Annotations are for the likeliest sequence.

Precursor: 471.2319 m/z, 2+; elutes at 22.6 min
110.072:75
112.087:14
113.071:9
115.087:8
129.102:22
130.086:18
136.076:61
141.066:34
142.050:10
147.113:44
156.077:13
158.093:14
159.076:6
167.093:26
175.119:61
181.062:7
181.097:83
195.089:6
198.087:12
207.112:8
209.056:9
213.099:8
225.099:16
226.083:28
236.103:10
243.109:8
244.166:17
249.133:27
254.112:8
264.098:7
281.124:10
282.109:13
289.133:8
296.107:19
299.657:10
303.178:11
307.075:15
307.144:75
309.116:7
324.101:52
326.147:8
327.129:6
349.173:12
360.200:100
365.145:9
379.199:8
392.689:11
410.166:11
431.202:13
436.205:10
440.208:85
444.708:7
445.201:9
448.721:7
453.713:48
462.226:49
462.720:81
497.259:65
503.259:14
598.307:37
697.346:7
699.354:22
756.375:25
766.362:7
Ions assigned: y1 at 175.119; y2 at 303.178; y3 at 360.200; y4 at 497.259; y4^2 at 249.133; y5 at 598.307; y5^2 at 299.657; y6 at 699.354; y7 at 756.375; b2 at 243.109; b4 at 445.201; b2-18 at 225.099; b2-17 at 226.083; b3-18 at 326.147; b3-17 at 327.129; a1 at 158.093; precursor-18^2 at 462.226; precursor-17^2 at 462.720; internal GT-18 at 141.066; internal GT at 159.076; internal HG-28 at 167.093; internal HG at 195.089; immonium H at 110.072; immonium R-17 at 112.087
Proposed peptide: [Carbamidomethyl]-QGTTHGQR
Assignment confidence: 85%
Lower-ranked matches: none found
Molecular formula: C36H60N16O14; Intensity explained: 48%; Bond coverage: 7 of 7; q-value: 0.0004; Protein match: Filaggrin-2 (FLG2, Q5D862); Residues: 1311-1318; Protein's organism: Homo sapiens; Measured neutral mass: 940.449 Da

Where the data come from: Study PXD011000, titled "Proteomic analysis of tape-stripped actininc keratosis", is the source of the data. Organism(s): Homo sapiens. Experimental condition: material: skin stratum corneum (tape strip); clinical group: actinic keratosis lesion. Digested with trypsin. Fragmentation was carried out by HCD, with Q Exactive as the instrument.